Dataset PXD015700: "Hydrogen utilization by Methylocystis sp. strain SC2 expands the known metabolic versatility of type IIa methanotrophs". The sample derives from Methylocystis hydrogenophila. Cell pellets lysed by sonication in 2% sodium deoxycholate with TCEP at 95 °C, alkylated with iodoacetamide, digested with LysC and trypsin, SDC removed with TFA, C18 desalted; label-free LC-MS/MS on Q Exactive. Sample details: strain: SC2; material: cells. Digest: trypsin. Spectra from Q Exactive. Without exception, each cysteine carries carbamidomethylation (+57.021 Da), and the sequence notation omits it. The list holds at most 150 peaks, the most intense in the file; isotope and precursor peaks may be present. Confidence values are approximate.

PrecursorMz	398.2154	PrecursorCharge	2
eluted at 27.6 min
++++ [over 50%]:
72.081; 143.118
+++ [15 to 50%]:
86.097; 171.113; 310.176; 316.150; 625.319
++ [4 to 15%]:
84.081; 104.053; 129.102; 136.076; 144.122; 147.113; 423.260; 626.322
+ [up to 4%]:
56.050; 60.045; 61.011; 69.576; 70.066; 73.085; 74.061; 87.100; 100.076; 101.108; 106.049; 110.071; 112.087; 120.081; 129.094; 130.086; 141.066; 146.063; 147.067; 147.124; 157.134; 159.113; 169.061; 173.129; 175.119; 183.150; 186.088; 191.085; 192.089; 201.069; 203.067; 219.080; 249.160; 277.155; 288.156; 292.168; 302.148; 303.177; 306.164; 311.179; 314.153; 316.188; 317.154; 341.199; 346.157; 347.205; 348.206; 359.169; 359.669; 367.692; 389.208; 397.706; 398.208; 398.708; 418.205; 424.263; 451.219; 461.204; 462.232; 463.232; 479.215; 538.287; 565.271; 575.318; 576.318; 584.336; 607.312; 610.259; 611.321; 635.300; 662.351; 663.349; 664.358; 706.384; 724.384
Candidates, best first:
  AVSDIYK (99%)
Modified residues: none
Elemental formula: C36H58N8O12
Calculated monoisotopic mass: 794.4174 Da
Precursor mass error: -1.5 ppm
Explained intensity: 82%
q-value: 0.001
Precursor neutral mass: 794.416 Da
Order taken from the database: none
Peak assignments:
  60.05 imm S
  72.08 imm V
  73.09 imm V+i
  84.08 imm K-NH3
  86.10 imm L/I
  87.10 imm L/I+i
  101.11 imm K
  129.10 y1-H2O
  130.09 y1-NH3
  136.08 imm Y
  143.12 a2
  144.12 a2+i
  147.11 y1
  171.11 b2
  203.07 internal SD
  249.16 internal IY-CO
  277.16 internal IY
  292.17 y2-H2O
  310.18 y2
  311.18 y2+i
  316.15 internal SDI
  317.15 internal SDI+i
  389.21 precursor-H2O(2+)
  423.26 y3
  424.26 y3+i
  479.22 internal SDIY
  538.29 y4
  607.31 y5-H2O
  625.32 y5
  626.32 y5+i
  724.38 y6